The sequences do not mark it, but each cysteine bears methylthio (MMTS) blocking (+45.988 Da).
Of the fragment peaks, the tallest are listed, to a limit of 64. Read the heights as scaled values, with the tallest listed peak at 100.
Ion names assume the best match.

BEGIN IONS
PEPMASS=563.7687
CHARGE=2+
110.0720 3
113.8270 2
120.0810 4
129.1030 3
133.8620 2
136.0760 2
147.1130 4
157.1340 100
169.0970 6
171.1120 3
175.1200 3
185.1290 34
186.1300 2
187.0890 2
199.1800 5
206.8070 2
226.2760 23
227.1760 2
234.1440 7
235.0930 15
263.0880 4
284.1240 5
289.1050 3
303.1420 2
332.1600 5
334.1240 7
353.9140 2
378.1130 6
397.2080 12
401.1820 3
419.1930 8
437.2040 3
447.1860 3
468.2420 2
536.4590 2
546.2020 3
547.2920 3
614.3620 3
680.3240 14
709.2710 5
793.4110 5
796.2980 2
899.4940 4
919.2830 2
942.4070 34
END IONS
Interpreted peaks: 129.1030 y1-H2O; 136.0760 imm(Y); 147.1130 y1; 157.1340 a2; 169.0970 internal PA; 185.1290 b2; 186.1300 b2 isotope; 234.1440 y2; 235.0930 internal IC-CO; 263.0880 internal IC; 284.1240 internal DPA; 332.1600 internal PAY; 334.1240 b3; 378.1130 internal CID; 397.2080 y3; 419.1930 internal PAYS; 447.1860 internal DPAY; 468.2420 y4; 547.2920 y5-H2O; 680.3240 y6; 793.4110 y7; 942.4070 y8
Sequences that fit: {"AICIDPAYSK": "99%"}
Modifications: only the fixed ones
Calculated monoisotopic mass: 1125.5199 Da
Protein match: Small glutamine-rich tetratricopeptide repeat-containing protein alpha (SGTA, O43765)
Measured neutral mass: 1125.523 Da

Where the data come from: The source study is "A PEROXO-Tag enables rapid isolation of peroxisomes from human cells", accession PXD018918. The biological source of the sample is Homo sapiens. Conditions of this sample: strain: HEK293T; material: whole-cell lysate; extract: none (whole-cell digest); pool: Control-PEROXO and HA-PEROXO cells combined, high pH fractionated. Peptides were generated by digestion with trypsin. Spectrometer: Q Exactive HF-X.